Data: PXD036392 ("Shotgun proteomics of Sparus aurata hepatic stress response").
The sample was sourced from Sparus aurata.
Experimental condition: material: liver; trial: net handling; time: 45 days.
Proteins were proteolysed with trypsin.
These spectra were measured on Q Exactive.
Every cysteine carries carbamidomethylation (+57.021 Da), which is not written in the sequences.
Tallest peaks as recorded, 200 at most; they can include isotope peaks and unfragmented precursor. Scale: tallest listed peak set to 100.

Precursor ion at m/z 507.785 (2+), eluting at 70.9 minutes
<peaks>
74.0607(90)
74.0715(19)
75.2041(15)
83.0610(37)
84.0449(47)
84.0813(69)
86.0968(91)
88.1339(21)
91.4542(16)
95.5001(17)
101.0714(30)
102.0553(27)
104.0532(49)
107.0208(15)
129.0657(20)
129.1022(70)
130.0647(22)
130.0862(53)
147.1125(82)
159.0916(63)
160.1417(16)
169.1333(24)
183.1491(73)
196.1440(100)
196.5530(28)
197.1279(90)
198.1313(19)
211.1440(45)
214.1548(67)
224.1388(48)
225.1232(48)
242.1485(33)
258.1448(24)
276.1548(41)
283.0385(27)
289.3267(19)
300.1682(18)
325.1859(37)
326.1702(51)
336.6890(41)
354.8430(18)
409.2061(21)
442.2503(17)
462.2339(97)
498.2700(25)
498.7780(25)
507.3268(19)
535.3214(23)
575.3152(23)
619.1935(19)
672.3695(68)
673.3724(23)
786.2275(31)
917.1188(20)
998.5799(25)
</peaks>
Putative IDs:
* QLTPIWEK: 99%
PTMs: none
Chemical formula: C48H75N11O13
Calculated mass: 1013.5546 Da
Matched intensity: 66%
Bonds covered: 6 of 7
Protein match: Protein disulfide-isomerase (P4HB, A0A671TNP4)
Position in protein: 400-407
Measured neutral mass: 1013.555 Da
Assigned peaks: 147.1125 y1, 276.1548 y2, 462.2339 y3, 575.3152 y4, 672.3695 y5, 336.6890 y5^2+, 242.1485 b2, 129.1022 y1-18, 130.0862 y1-17, 258.1448 y2-18, 224.1388 b2-18, 225.1232 b2-17, 325.1859 b3-18, 326.1702 b3-17, 535.3214 b5-18, 101.0714 a1, 214.1548 a2, 498.7780 parent-18^2+, 183.1491 internal PI-28, 211.1440 internal PI, 300.1682 internal IW, 498.2700 internal TPIW, 74.0607 imm(T), 84.0449 imm(E-18), 84.0813 imm(K-17), 86.0968 imm(L/I), 102.0553 imm(E), 159.0916 imm(W), 673.3724 y5 iso1